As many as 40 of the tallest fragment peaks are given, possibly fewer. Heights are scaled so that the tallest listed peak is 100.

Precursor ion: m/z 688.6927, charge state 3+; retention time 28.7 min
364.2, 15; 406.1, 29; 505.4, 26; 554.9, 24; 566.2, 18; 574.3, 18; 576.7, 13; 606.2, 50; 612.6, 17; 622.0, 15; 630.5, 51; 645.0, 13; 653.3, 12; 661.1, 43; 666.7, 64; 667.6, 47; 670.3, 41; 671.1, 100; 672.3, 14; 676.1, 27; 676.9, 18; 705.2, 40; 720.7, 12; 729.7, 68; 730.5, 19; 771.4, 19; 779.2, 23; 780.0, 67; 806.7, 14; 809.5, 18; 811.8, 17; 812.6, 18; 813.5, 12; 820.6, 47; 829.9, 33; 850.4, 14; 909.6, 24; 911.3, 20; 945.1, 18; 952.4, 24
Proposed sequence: IVRDFAATEGAEVVTVC[+57.0215]AR [90%]
Modifications: carbamidomethylation on C17; Intensity explained: 30%; Bonds covered: 6 of 18; From protein: Ribosome-binding ATPase YchF (ychF, A0A2T5IIE0); Protein's organism: Trichococcus patagoniensis; Neutral mass: 2063.056 Da; Stretches of unproven order: I1-A11, C17-R19
Peak identities: y3 (406.1), y4 (505.4), y5 (606.2), y6 (705.2), b11^2+ (566.2), b12^2+ (630.5), b14^2+ (729.7), b16^2+ (829.9), b12-H2O^2+ (622.0), b15-H2O^2+ (771.4)

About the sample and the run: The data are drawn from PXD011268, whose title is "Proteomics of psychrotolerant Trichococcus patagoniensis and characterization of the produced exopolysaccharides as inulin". Organism: Trichococcus patagoniensis. Sample conditions: strain: DSM 18806T; material: cells; treatment: growth at 0 °C; extract: French press lysate, in-gel tryptic digest; fraction: gel slice c. Protease: trypsin. Fragmentation was carried out by CID, with LTQ Orbitrap as the instrument. Fragment masses are of low resolution, good to about 0.5 m/z.